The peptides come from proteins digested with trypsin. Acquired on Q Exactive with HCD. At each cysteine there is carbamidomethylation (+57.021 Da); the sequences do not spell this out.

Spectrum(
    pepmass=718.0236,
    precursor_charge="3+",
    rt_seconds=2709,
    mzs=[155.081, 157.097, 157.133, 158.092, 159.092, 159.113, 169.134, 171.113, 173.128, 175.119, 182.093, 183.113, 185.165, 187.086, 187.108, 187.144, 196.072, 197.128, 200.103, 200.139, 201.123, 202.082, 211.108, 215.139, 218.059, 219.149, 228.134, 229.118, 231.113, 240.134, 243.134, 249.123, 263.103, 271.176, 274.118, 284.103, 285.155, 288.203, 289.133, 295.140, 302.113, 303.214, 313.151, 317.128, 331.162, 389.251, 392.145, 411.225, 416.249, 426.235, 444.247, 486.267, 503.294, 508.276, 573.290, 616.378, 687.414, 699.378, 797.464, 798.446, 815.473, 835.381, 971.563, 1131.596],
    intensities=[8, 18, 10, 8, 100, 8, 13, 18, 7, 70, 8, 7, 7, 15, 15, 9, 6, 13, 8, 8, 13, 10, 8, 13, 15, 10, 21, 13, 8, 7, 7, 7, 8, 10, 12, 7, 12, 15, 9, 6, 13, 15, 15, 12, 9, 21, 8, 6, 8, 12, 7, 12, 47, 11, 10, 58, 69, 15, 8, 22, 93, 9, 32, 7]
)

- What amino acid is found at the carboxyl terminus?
  Arginine, symbol R.

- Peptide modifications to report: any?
  Nope.

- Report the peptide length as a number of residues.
  19 residues in total.

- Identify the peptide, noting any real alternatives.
  1. IGSSVEFDWCGVQALNTIR (99%)

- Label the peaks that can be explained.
  175.119 (y1) | 288.203 (y2) | 389.251 (y3) | 503.294 (y4) | 616.378 (y5) | 687.414 (y6) | 815.473 (y7) | 971.563 (y9) | 1131.596 (y10) | 171.113 (b2) | 444.247 (b5) | 573.290 (b6) | 835.381 (b8) | 158.092 (y1-17) | 271.176 (y2-17) | 486.267 (y4-17) | 797.464 (y7-18) | 798.446 (y7-17) | 240.134 (b3-18) | 426.235 (b5-18) | 416.249 (a5) | 157.097 (int GV) | 159.113 (int SV-28) | 187.108 (int SV) | 187.144 (int TI-28) | 197.128 (int TI-18) | 200.103 (int QA) | 200.139 (int VQ-28) | 201.123 (int VE-28) | 211.108 (int VE-18) | 215.139 (int TI) | 218.059 (int CG) | 228.134 (int VQ) | 229.118 (int VE) | 263.103 (int FD) | 274.118 (int DW-28) | 285.155 (int GVQ) | 302.113 (int DW) | 317.128 (int CGV) | 331.162 (int GSSV) | 392.145 (int EFD) | 159.092 (imm. W)

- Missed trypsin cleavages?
  No.